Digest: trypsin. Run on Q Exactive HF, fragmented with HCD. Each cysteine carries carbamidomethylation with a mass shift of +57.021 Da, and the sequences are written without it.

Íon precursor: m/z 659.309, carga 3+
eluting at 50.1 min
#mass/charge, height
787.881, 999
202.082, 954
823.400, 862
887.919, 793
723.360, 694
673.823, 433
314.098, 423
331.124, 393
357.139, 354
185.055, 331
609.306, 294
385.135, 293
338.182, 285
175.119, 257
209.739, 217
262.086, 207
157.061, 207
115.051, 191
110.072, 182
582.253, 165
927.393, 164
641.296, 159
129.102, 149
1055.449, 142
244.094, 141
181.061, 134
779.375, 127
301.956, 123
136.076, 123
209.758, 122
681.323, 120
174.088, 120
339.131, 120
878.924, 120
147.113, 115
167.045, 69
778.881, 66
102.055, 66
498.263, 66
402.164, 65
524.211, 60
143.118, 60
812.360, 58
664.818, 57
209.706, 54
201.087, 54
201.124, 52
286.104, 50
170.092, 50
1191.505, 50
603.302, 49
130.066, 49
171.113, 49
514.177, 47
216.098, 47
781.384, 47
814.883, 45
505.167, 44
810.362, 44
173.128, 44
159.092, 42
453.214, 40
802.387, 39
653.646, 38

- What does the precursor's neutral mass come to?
  With 1.00728 as the proton mass, (m/z − 1.00728) × 3 = 1974.905 Da.

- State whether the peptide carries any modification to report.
  No reportable modification.

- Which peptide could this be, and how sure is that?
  {"SNEAEVESLREEYHQR": "99%"}

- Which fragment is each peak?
  175.119 → y1
603.302 → y4
609.306 → y9++
673.823 → y10++
723.360 → y11++
787.881 → y12++
823.400 → y13++
887.919 → y14++
202.082 → b2
331.124 → b3
402.164 → b4
664.818 → y10-H2O++
778.881 → y12-H2O++
779.375 → y12-NH3++
814.883 → y13-NH3++
185.055 → b2-NH3
314.098 → b3-NH3
385.135 → b4-NH3
514.177 → b5-NH3
174.088 → a2
173.128 → int. SL-CO
201.087 → int. EA
201.124 → int. SL
216.098 → int. NE-CO
244.094 → int. NE
102.055 → imm(E)
110.072 → imm(H)
136.076 → imm(Y)

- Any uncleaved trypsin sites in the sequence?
  The count is 1, after R10.

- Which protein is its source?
  Golgin candidate 5 (GC5, Q0WVL7), residues 391 to 406; the same sequence is also encoded elsewhere (other genes: 3).